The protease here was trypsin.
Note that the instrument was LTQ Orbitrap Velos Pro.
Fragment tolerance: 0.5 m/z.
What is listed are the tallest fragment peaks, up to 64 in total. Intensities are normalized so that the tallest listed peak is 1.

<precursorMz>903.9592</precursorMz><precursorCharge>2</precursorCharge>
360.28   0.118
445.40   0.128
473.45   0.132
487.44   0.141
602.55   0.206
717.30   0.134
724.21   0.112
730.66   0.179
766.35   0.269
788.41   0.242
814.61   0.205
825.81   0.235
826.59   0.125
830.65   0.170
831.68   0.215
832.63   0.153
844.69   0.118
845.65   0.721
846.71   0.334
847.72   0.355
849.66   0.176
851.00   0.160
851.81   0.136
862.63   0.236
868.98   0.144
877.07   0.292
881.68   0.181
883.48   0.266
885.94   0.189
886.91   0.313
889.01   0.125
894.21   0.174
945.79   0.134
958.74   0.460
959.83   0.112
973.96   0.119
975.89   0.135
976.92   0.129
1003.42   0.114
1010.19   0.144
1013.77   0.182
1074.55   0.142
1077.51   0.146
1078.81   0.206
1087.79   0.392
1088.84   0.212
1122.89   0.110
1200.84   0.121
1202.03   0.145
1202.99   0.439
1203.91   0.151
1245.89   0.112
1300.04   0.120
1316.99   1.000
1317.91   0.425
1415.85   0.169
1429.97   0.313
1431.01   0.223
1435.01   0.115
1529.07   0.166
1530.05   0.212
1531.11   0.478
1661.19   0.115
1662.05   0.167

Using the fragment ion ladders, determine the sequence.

The precursor's neutral mass is 1805.904 Da, given m/z 903.9592 and charge 2+.

y ladder as read from the C-terminus, with water plus a proton (19.018) as the base:
y? 487.44: +468.42 = an unassigned stretch
y? 602.55: +115.11 = D
y? 730.66: +128.11 = K/Q
y? 845.65: +114.99 = D
y? 958.74: +113.09 = L/I
y? 1087.79: +129.05 = E
y? 1202.99: +115.20 = D
y? 1316.99: +114.00 = N
y? 1429.97: +112.98 = L/I
y? 1531.11: +101.14 = T
The last y ion falls 275.80 short of MH+, which corresponds to a gap, perhaps E + F, or E + M(+15.99), or L/I + Y

Together the steps give (275.80 Da)TLNDELD(K/Q)D(468.42 Da), with each open stretch written as its mass. Each L may be isoleucine.

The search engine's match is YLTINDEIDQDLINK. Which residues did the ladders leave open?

Gap 275.80 -> YL (276.147)
Gap 468.42 -> LINK (468.306)
Calculated mass 1805.905 Da; observed 1805.904 Da.

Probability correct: 0.99
Fragment ions:
ion	m/z
y11	1316.99
y7	845.65
y13	1531.11
y8	958.74
y10	1202.99
y11 M+1	1317.91
y9	1087.79
y7 M+1	846.71
y12	1429.97
y13++	766.35
y12 M+1	1431.01
b7-H2O	831.68
y9 M+1	1088.84
y5	602.55
y6	730.66
b7	849.66
b12-H2O	1415.85
y10 M+1	1203.91
y4	487.44
b4-H2O	473.45
y8 M+1	959.83